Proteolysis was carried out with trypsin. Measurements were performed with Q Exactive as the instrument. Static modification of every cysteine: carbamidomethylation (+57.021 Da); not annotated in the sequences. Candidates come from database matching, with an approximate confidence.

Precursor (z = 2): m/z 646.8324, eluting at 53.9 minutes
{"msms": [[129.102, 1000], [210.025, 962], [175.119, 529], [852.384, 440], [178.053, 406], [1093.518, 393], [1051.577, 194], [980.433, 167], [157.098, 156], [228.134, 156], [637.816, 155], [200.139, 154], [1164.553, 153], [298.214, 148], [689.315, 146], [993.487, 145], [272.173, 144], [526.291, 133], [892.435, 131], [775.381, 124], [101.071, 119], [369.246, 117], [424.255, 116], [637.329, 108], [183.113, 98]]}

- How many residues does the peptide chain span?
  11 residues in total.

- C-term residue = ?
  Arginine, symbol R.

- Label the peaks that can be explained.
  - 101.071: imm. Q
- 175.119: y1
- 183.113: b2-NH3
- 200.139: b2
- 424.255: b4-NH3
- 689.315: y6
- 852.384: y7
- 980.433: y8
- 1093.518: y9
- 1164.553: y10

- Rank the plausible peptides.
  KALQYAVDNDR - 99%

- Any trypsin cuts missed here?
  1 altogether: after K1.